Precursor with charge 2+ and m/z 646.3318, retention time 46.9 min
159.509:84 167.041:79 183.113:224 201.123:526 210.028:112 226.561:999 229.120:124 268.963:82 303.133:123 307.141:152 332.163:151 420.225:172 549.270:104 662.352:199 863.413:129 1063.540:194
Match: EVSSQVIELC(cam)K, probability 0.99
Elemental formula: C54H94N14O20S
Theoretical neutral mass: 1290.6490 Da
Precursor mass error: +0.1 ppm
Bonds covered: 5 of 10
Residues the ladder does not order: E1-V2, S3-V6, C10-K11
Peak annotations:
mz,ion
307.141,y2 +C(cam)K
420.225,y3 +L
549.270,y4 +E
662.352,y5 +I
1063.540,y9
229.120,b2 +EV
201.123,a2

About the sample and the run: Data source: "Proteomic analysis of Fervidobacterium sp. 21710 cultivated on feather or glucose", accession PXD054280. Sample details: organism: Fervidobacterium sp; strain: DSM 21710; genome: CP126500. The protease used was trypsin. Tandem mass spectra were obtained on Orbitrap Exploris 480.